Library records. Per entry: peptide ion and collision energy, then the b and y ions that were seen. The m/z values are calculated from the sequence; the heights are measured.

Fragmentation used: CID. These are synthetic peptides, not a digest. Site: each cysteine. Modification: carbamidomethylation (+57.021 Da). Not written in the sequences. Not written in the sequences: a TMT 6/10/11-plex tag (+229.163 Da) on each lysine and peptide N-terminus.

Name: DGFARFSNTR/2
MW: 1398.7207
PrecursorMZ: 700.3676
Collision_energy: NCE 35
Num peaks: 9
345.197 7 b1
477.242 1 y4
528.273 100 y9 2+
613.312 8 b9 2+
620.324 1 b4
624.310 4 y5
776.425 1 b5
1055.538 5 y9
1225.616 2 b9

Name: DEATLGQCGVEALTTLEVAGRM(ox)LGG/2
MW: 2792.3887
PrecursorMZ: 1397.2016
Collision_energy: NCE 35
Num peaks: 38
474.240 36 b2
545.277 32 b3
606.303 11 y6
646.325 57 b4
677.340 14 y7
759.409 77 b5
767.401 5 y15 2+
776.408 18 y8
816.430 32 b6
816.935 11 y16 2+
905.451 20 y9
944.489 75 b7
1018.535 16 y10
1074.543 45 y21 2+
1104.519 55 b8
1119.583 25 y11
1125.067 5 y22 2+
1160.585 5 y23 2+
1161.541 25 b9
1201.115 59 b21 2+
1220.630 55 y12
1225.107 5 y24 2+
1260.609 100 b10
1274.633 25 b22 2+
1331.175 52 b23 2+
1333.714 41 y13
1359.686 27 b24 2+
1404.752 9 y14
1460.689 55 b12
1533.794 25 y15
1573.773 68 b13
1632.863 7 y16
1674.821 23 b14
1689.884 25 y17
1775.868 16 b15
1849.915 27 y18
1888.952 20 b16
1977.973 7 y19

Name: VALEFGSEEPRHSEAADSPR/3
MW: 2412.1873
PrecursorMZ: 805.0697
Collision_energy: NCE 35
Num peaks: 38
272.172 2 y2
329.239 6 b1
359.204 30 y3
400.276 5 b2
474.231 2 y4
485.223 2 y9 2+
513.360 4 b3
545.268 2 y5
563.273 1 y10 2+
611.800 55 y11 2+
616.305 7 y6
642.402 14 b4
676.321 7 y12 2+
722.885 6 b11 2+
740.842 12 y13 2+
745.348 4 y7
784.358 24 y14 2+
789.471 13 b5
791.415 4 b12 2+
812.869 1 y15 2+
832.380 8 y8
834.931 1 b13 2+
846.492 5 b6
886.403 16 y16 2+
899.452 12 b14 2+
933.524 3 b7
934.971 4 b15 2+
950.925 4 y17 2+
969.438 7 y9
970.489 8 b16 2+
1007.467 5 y18 2+
1028.003 100 b17 2+
1042.985 16 y19 2+
1062.567 13 b8
1071.519 6 b18 2+
1120.045 4 b19 2+
1191.609 22 b9
1222.592 1 y11

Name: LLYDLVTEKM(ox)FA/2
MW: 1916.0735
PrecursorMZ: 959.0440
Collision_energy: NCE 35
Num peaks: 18
343.254 22 b1
456.338 22 b2
619.402 22 b3
734.429 100 b4
741.417 33 y4
767.468 44 b9 2+
840.986 56 b10 2+
847.513 33 b5
870.459 78 y5
914.520 100 b11 2+
946.581 44 b6
971.507 11 y6
1047.629 22 b7
1070.575 11 y7
1183.659 56 y8
1298.686 22 y9
1461.750 22 y10
1574.834 11 y11

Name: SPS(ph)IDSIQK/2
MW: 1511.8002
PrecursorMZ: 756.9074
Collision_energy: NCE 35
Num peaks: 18
317.202 44 b1
376.276 27 y1
414.255 10 b2
504.334 21 y2
550.284 5 y7 2+
581.253 4 b3
598.810 3 y8 2+
617.418 15 y3
694.337 8 b4
704.450 100 y4
809.364 46 b5
819.477 31 y5
896.396 2 b6
932.561 47 y6
1009.480 2 b7
1099.560 28 y7
1137.539 10 b8
1196.613 28 y8

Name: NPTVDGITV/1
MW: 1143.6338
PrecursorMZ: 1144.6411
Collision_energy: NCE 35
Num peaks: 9
344.213 17 b1
441.266 2 b2
542.314 15 b3
641.382 23 b4
756.409 100 b5
801.435 11 y8
813.430 32 b6
926.514 55 b7
1027.562 9 b8

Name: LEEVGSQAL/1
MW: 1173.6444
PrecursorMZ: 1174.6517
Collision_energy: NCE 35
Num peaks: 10
343.254 2 b1
472.297 20 b2
574.320 1 y6
601.339 52 b3
700.408 48 b4
757.429 27 b5
832.405 1 y8
844.461 31 b6
972.520 89 b7
1043.557 100 b8

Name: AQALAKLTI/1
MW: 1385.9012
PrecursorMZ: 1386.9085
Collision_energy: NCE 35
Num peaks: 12
429.266 3 b2
500.303 6 b3
613.387 12 b4
684.424 14 b5
703.492 9 y4
774.529 9 y5
887.613 7 y6
958.650 7 y7
1041.682 100 b6
1086.708 9 y8
1154.766 93 b7
1255.814 42 b8

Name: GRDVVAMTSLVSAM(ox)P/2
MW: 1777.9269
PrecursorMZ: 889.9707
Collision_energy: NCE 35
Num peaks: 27
334.143 1 y3
421.175 1 y4
443.293 1 b2
520.244 1 y5
530.295 2 b8 2+
558.320 11 b3
573.811 6 b9 2+
630.353 12 b10 2+
633.328 1 y6
657.388 4 b4
679.887 26 b11 2+
720.360 2 y7
723.403 18 b12 2+
746.879 3 y14 2+
756.457 10 b5
758.921 31 b13 2+
821.407 4 y8
827.494 7 b6
832.439 100 b14 2+
958.534 6 b7
1059.582 4 b8
1146.614 2 b9
1259.698 5 b10
1336.649 1 y13
1358.766 16 b11
1445.798 3 b12
1516.835 8 b13